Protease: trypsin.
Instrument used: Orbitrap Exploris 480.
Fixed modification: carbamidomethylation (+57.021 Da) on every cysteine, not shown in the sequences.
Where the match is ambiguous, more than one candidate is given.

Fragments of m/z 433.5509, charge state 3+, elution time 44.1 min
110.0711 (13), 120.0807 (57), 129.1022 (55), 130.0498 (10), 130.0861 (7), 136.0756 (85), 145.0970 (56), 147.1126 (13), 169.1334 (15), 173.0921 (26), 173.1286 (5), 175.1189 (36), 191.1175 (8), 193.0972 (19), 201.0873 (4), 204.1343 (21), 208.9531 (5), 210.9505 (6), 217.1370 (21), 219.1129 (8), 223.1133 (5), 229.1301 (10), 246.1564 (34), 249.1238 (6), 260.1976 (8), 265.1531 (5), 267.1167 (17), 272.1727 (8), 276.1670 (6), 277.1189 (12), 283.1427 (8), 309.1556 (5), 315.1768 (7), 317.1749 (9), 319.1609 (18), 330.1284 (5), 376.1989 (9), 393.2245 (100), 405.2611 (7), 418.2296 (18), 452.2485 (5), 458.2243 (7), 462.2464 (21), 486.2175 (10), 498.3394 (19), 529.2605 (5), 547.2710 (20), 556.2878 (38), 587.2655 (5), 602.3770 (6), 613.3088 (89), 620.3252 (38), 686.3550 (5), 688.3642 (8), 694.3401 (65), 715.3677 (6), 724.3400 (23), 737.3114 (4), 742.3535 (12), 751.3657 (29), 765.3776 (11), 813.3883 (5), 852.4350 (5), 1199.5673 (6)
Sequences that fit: {"VKEEAEGYFAR": "secure"}
Error: +0.5 ppm | Matched intensity: 46%
Marked peaks:
- 175.12: y1+
- 246.16: y2+
- 393.22: y3+
- 556.29: y4+
- 613.31: y5+
- 742.35: y6+
- 813.39: y7+
- 1199.57: y10+
- 229.13: y2-NH3+
- 376.20: y3-NH3+
- 724.34: y6-H2O+
- 173.09: int. EA-CO
- 191.12: int. FA-CO
- 201.09: int. EA
- 219.11: int. FA
- 330.13: int. EEA
- 458.22: int. KEEA
- 120.08: immonium F
- 136.08: immonium Y